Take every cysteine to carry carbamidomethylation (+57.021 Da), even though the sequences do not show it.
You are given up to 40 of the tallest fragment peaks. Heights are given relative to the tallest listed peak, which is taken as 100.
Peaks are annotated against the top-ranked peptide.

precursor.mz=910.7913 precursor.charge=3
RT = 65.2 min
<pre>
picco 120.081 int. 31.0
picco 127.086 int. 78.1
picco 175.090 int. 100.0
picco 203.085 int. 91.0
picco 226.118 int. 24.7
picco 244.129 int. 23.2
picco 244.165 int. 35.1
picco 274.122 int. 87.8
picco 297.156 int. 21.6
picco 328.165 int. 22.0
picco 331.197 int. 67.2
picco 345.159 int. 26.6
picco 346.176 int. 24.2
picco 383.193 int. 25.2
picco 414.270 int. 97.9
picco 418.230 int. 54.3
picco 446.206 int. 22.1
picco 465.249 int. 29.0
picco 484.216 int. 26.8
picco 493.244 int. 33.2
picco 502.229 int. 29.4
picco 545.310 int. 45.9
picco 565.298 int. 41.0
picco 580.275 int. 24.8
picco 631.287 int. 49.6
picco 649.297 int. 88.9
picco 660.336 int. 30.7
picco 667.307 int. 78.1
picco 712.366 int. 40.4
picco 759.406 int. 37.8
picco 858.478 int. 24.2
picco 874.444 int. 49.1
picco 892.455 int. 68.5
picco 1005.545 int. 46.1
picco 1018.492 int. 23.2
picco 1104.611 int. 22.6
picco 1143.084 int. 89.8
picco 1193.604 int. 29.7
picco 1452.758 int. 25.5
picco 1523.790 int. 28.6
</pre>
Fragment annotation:
- 120.08: F immonium
- 175.09: a2
- 203.09: b2
- 226.12: int AAT-18
- 244.13: int AAT
- 274.12: b3
- 345.16: b4
- 383.19: int PADV
- 414.27: y4
- 446.21: b5
- 545.31: y5
- 660.34: y6
- 759.41: y7
- 858.48: y8
- 1005.55: y9
- 1104.61: y10
- 1143.08: y21(2+)
- 1193.60: y22(2+)
- 1452.76: y13
- 1523.79: y14
Peptide candidates:
1. AMAATPADVIEHANAYVFVVDMPGIK 0.99
Modifications: none
Elemental formula: C123H192N30O36S2
Mass error: -1.3 ppm
Explained intensity: 51%
Backbone bonds with an ion: 13 of 25
Neutral mass: 2729.352 Da

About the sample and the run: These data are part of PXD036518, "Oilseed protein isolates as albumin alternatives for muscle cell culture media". Recorded for this sample: organism: Brassica napus; material: rapeseed protein isolate; extract: alkaline extraction, acid precipitation, soluble at pH 7.2, ultrafiltration 3 kDa. The proteins underwent trypsin digestion. The measurements used Orbitrap Exploris 480 as the mass spectrometer and HCD for fragmentation.